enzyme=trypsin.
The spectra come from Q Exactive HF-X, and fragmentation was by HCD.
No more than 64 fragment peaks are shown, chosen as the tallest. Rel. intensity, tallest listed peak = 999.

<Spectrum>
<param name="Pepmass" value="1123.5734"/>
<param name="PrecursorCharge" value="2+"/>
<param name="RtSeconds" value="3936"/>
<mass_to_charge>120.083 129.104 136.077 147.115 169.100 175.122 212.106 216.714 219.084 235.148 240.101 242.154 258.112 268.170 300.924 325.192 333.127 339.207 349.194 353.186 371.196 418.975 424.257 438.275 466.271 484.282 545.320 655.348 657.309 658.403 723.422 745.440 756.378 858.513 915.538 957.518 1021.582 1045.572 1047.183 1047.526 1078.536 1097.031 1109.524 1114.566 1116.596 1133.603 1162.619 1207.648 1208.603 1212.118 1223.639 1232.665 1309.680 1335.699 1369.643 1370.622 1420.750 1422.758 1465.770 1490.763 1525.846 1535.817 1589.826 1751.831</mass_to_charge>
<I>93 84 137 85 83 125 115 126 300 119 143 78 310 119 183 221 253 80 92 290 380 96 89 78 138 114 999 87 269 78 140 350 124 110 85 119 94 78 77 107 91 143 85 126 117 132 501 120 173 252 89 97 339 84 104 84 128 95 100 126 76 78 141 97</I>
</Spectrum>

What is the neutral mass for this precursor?
Result 2245.132 Da; calc: (m/z − 1.00728) × 2.

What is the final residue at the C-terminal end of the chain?
Lysine, i.e. K.

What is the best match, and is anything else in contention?
M(+15.99)ANPNIVEEVM(+15.99)AAVSIPVMAK (probable, 90%)

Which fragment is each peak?
ion	m/z
y(5)	545.320
y(7)	745.440
b(2)	219.084
b(6)	657.309
b(3)	333.127
internal PNI	325.192
y(15)	1589.826
y(11)	1133.603
y(14)	1490.763
prec-H2O(2+)	1114.566
b(7)	756.378
y(18)(2+)	957.518
y(11)-NH3	1116.596
y(12)	1232.665
y(3)	349.194
internal PNIV	424.257
y(9)	915.538
y(1)	147.115
y(1)-H2O	129.104
y(6)	658.403
internal AAV	242.154
y(15)-CH4SO	1525.846

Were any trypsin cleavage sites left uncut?
No, none.

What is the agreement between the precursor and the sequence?
The calculated m/z comes out at 1123.5651, for an error of +7.4 ppm.

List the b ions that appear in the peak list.
b2, b3, b6 and b7.